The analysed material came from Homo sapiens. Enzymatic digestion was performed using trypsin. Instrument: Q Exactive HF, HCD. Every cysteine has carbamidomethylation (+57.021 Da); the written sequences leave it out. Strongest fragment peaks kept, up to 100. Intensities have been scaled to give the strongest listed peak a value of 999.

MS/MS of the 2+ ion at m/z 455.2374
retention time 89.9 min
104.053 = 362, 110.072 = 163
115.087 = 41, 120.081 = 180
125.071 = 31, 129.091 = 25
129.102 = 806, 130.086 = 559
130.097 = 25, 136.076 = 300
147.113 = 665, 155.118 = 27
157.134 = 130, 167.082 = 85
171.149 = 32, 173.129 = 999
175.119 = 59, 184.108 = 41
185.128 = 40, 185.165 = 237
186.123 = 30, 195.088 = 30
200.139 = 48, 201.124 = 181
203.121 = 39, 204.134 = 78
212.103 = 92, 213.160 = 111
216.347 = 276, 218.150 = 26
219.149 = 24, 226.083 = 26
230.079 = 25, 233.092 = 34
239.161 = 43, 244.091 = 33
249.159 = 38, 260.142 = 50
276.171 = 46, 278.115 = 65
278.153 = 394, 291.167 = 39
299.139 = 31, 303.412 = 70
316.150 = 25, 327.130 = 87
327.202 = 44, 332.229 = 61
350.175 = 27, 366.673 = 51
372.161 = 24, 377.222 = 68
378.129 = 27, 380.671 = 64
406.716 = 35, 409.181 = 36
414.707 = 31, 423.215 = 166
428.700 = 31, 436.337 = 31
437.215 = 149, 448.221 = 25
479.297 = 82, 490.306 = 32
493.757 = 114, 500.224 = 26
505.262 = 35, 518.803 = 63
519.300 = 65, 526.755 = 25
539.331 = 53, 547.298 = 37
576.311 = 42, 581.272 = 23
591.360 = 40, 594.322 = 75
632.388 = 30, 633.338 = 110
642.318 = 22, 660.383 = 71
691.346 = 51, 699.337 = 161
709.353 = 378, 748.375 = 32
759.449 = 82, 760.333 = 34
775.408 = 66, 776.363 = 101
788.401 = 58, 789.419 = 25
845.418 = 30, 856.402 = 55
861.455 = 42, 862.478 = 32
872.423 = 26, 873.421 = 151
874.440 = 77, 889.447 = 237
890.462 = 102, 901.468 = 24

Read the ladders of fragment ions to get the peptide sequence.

The neutral mass is 908.460 Da for the 2+ precursor at m/z 455.2374.

y ladder, read from the C-terminal end, beginning with water plus a proton (19.018):
y1 147.113: +128.095 = K
y2 204.134: +57.021 = G
y3 332.229: +128.095 = K
y4 479.297: +147.068 = F
y5 594.322: +115.025 = D
y6 709.353: +115.031 = D
From the end of the y ladder to the whole peptide (MH+): 200.11 = possibly L/I + S, or T + V (order not shown)

b fragments, read from the N-terminus, starting with one proton (1.007):
b2 201.124: +200.117 = possibly L/I + S, or T + V (order not shown)
b3 316.150: +115.026 = D

So far the sequence reads <gap 200.117>DDFKGK, with masses in place of the unread parts.

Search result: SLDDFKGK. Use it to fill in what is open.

Gap 200.117 -> SL (200.116)
The peptide's calculated mass is 908.460 Da.

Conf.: 99%
Fragment ions:
| m/z | ion |
|---|---|
| 120.081 | immonium F |
| 129.102 | y1-H2O+ |
| 130.086 | y1-NH3+ |
| 147.113 | y1+ |
| 173.129 | a2+ |
| 186.123 | y2-H2O+ |
| 201.124 | b2+ |
| 204.134 | y2+ |
| 316.150 | b3+ |
| 332.229 | y3+ |
| 378.129 | internal DDF |
| 448.221 | internal DFKG |
| 479.297 | y4+ |
| 576.311 | y5-H2O+ |
| 594.322 | y5+ |
| 691.346 | y6-H2O+ |
| 709.353 | y6+ |